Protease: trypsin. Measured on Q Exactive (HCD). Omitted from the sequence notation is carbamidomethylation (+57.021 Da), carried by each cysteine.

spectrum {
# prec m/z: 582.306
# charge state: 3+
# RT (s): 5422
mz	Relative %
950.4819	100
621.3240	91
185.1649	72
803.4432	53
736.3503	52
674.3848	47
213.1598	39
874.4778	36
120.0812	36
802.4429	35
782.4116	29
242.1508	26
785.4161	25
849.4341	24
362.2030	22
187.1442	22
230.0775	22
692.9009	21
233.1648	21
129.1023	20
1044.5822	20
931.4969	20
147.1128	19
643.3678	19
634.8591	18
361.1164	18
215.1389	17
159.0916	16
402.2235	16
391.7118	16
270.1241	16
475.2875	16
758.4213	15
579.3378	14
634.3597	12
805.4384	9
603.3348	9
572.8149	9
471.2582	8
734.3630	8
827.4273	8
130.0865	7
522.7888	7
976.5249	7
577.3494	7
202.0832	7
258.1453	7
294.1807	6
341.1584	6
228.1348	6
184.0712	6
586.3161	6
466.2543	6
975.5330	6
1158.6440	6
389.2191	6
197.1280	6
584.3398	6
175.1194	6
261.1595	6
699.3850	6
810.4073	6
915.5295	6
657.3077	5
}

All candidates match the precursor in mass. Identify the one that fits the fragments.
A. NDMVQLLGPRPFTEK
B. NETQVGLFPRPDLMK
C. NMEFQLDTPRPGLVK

A fits best. Matched b and y ion counts: 13 for A, 1 for B and 1 for C.

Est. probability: 99%
Annotated peaks:
* 147.1128 = y1
* 621.3240 = y5
* 389.2191 = y6(2+)
* 874.4778 = y7
* 931.4969 = y8
* 466.2543 = y8(2+)
* 1044.5822 = y9
* 579.3378 = y10(2+)
* 643.3678 = y11(2+)
* 692.9009 = y12(2+)
* 758.4213 = y13(2+)
* 230.0775 = b2
* 361.1164 = b3
* 129.1023 = y1-18
* 130.0865 = y1-17
* 258.1453 = y2-18
* 634.3597 = y11-18(2+)
* 634.8591 = y11-17(2+)
* 950.4819 = b9-18
* 202.0832 = a2
* 228.1348 = internal-VQ
* 242.1508 = internal-QL
* 120.0812 = imm. F